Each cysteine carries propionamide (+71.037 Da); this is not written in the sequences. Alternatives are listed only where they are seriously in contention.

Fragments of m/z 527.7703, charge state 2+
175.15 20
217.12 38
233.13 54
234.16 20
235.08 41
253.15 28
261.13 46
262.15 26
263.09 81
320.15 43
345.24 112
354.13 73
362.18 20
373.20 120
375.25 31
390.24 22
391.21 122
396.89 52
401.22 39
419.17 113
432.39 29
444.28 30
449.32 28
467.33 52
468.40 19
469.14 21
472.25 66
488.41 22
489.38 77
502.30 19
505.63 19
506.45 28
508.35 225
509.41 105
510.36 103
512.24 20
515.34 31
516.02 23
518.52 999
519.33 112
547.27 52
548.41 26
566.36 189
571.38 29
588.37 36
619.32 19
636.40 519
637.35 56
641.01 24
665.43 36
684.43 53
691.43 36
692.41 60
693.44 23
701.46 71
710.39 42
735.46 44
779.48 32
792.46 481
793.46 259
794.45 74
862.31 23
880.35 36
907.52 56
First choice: FDGVQYGLR
Chance of being right: 0.99
Theoretical neutral mass: 1053.5243 Da; Error: +1.6 ppm; Explained intensity: 63%; Backbone bonds with an ion: 7 of 8; Order taken from the database: G7-L8
What each peak is: 518.52 -> p-H2O++, 636.40 -> y(5), 792.46 -> y(7), 793.46 -> y(7) 13C, 508.35 -> y(4), 391.21 -> a(4), 419.17 -> b(4), 345.24 -> y(3), 263.09 -> b(2), 692.41 -> b(6)-H2O, 907.52 -> y(8), 637.35 -> y(5) 13C, 547.27 -> b(5), 735.46 -> y(6), 320.15 -> b(3), 710.39 -> b(6), 235.08 -> a(2), 401.22 -> b(4)-H2O, 880.35 -> b(8), 175.15 -> y(1), 619.32 -> y(5)-NH3

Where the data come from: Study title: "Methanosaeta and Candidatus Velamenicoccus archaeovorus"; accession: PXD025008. Enzymatic digestion was performed using trypsin. Fragmentation was carried out by CID, with LTQ Orbitrap Velos as the instrument. MS2 resolution: low (0.5 m/z tolerance).